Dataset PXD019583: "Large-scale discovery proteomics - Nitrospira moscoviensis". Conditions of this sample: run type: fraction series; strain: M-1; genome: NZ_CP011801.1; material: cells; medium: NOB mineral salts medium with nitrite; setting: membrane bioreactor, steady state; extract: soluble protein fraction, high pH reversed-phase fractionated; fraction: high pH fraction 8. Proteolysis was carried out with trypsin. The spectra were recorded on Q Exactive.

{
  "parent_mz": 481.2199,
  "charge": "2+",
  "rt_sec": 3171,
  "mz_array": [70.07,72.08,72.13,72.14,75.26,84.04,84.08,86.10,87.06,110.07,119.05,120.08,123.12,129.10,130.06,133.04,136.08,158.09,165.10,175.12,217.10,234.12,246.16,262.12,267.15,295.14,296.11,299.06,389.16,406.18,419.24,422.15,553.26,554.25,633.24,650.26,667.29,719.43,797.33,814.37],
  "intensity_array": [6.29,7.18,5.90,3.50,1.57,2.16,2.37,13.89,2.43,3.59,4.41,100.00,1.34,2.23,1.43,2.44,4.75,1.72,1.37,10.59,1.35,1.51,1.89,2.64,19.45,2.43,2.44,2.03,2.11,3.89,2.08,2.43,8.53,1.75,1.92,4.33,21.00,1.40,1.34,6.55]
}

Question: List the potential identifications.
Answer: FFNFC(+57.02)AR (prob. 0.99)

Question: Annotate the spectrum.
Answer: 87.06: imm. N, 120.08: imm. F, 133.04: imm. C(cam), 158.09: y1-17, 175.12: y1, 234.12: int. FN-28, 246.16: y2, 262.12: int. FN, 267.15: a2, 295.14: b2, 389.16: y3-17, 406.18: y3, 422.15: int. NFC(+57.02), 553.26: y4, 650.26: y5-17, 667.29: y5, 797.33: y6-17, 814.37: y6

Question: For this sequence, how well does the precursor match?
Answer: The computed m/z is 481.2211; the error is therefore -2.5 ppm.